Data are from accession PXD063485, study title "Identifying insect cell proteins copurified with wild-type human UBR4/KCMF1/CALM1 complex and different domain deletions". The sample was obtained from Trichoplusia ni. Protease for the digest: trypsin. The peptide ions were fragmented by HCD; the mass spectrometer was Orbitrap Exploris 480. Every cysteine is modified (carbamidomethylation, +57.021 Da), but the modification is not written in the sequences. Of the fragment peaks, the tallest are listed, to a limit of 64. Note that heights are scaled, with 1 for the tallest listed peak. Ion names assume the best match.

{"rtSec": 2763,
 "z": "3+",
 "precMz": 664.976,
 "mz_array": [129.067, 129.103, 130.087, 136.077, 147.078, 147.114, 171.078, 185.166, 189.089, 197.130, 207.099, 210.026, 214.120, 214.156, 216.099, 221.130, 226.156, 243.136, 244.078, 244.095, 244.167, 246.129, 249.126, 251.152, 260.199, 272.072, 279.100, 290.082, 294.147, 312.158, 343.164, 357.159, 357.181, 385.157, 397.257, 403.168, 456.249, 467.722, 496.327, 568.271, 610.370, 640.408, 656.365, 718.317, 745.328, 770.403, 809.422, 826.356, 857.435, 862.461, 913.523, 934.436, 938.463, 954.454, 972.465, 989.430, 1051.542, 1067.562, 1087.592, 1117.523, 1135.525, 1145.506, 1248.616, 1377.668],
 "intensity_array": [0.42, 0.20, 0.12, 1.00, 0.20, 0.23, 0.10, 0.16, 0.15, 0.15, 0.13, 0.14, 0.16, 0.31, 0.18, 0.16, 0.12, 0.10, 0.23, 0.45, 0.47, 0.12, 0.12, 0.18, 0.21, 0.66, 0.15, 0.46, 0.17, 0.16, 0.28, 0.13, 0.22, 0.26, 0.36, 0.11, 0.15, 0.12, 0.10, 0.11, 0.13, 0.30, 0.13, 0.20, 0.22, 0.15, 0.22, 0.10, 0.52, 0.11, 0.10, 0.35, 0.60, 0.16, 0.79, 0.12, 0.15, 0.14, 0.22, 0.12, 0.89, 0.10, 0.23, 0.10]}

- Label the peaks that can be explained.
  y1+ +K 147.114
y2+ +L 260.199
y3+ +H 397.257
y4+ +V 496.327
y5+ +N 610.370
y6+ +C 770.403
y7+ +S 857.435
y8+ +D 972.465
y9+ +Y 1135.525
y9++ 568.271
y10+ +L 1248.616
y11+ +E 1377.668
b2+ +EC 290.082
b3+ +I 403.168
b6+ +VNE 745.328
y1-H2O+ 129.103
y1-NH3+ 130.087
y8-H2O+ 954.454
y9-H2O+ 1117.523
b2-H2O+ 272.072
b3-H2O+ 385.157
VN internal 214.120
NE-CO internal 216.099
EL internal 243.136
NE internal 244.095
HL internal 251.152
YD internal 279.100
VNE internal 343.164
NEL internal 357.181
IVNE internal 456.249
Y immonium 136.077

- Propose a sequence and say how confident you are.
  ECIVNELYDSCNVHLK, 99%